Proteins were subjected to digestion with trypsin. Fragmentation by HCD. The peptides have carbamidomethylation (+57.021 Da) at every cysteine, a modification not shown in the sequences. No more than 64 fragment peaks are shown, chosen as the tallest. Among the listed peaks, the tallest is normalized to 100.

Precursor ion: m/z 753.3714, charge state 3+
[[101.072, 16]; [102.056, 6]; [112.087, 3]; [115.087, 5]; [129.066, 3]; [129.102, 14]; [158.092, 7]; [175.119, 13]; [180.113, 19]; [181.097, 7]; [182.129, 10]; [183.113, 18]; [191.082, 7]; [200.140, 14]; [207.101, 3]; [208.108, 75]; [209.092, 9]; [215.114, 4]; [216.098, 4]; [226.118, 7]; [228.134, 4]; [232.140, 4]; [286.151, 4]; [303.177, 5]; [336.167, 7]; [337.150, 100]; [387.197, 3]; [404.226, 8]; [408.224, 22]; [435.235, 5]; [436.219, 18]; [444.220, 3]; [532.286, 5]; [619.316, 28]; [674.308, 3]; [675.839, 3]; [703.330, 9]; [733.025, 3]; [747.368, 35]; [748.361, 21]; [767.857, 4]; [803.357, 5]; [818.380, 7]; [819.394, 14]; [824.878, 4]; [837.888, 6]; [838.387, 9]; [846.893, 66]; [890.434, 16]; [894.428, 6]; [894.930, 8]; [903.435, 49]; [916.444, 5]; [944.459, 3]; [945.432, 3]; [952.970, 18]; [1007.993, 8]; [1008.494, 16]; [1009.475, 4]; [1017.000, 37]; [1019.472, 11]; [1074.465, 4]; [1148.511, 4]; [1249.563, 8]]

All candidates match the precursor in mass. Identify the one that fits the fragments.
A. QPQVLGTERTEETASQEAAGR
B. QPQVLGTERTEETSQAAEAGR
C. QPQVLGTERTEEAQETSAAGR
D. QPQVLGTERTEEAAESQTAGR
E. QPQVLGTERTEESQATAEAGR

Option D, QPQVLGTERTEEAAESQTAGR. The counts of b and y ions that match are 15 for A, 15 for B, 16 for C, 20 for D and 15 for E.

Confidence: confident, 99%
Fragment ions: 175.119 -> y(1); 232.140 -> y(2); 303.177 -> y(3); 404.226 -> y(4); 532.286 -> y(5); 619.316 -> y(6); 748.361 -> y(7); 819.394 -> y(8); 890.434 -> y(9); 1019.472 -> y(10); 1148.511 -> y(11); 1249.563 -> y(12); 703.330 -> y(13)++; 767.857 -> y(14)++; 818.380 -> y(15)++; 846.893 -> y(16)++; 903.435 -> y(17)++; 952.970 -> y(18)++; 1017.000 -> y(19)++; 226.118 -> b(2); 158.092 -> y(1)-NH3; 215.114 -> y(2)-NH3; 286.151 -> y(3)-NH3; 387.197 -> y(4)-NH3; 837.888 -> y(16)-H2O++; 838.387 -> y(16)-NH3++; 894.428 -> y(17)-H2O++; 894.930 -> y(17)-NH3++; 944.459 -> y(18)-NH3++; 1007.993 -> y(19)-H2O++; 1008.494 -> y(19)-NH3++; 208.108 -> b(2)-H2O; 209.092 -> b(2)-NH3; 336.167 -> b(3)-H2O; 337.150 -> b(3)-NH3; 435.235 -> b(4)-H2O; 436.219 -> b(4)-NH3; 675.839 -> b(12)-H2O++; 101.072 -> a(1); 747.368 -> precursor-H2O+++; 129.066 -> internal-AG; 200.140 -> internal-QV-CO; 216.098 -> internal-SQ; 228.134 -> internal-QV; 444.220 -> internal-GTER; 102.056 -> imm(E); 112.087 -> imm(R-NH3)